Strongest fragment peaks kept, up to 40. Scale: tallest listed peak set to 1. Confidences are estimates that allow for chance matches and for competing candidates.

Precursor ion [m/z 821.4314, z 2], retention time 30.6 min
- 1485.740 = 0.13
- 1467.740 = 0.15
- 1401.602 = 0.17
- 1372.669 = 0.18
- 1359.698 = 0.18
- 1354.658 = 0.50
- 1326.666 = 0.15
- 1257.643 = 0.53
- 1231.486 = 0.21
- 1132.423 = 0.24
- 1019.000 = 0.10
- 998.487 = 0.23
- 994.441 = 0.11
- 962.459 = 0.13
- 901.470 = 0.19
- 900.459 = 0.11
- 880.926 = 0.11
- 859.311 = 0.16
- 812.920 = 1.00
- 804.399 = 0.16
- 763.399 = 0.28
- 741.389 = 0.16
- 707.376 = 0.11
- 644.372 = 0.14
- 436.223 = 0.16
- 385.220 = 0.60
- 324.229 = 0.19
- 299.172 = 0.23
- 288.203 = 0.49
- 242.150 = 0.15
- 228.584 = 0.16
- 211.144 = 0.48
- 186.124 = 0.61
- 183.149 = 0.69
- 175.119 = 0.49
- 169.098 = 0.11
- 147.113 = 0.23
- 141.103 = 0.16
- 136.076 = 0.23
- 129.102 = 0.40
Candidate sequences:
- RLDQVEQELNELR (0.99)
Monoisotopic mass: 1640.8482 Da
Share of listed intensity explained: 46%
Protein: Structural maintenance of chromosomes protein 3 (SMC3, Q9UQE7)
Order not fixed by the main ion series: Q4-E6, Q7-E8, L9-E11
Ion assignments:
175.119 y1
288.203 y2
385.220 b3
644.372 y5
741.389 b6
812.920 precursor-NH3 2+
901.470 y7
998.487 b8
1257.643 y10
1326.666 a11
1354.658 b11
1372.669 y11
1467.740 b12
1485.740 y12

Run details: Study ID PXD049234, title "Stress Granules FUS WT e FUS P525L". The sample is from Homo sapiens. Experimental condition: material: stress granule immunoprecipitate; genotype: FUS P525L; treatment: anti-GFP pull-down (GFP-G3BP1); stress: sodium arsenite 0.5 mM. The proteins underwent trypsin digestion. MS/MS on Orbitrap Exploris 480, fragmentation by HCD.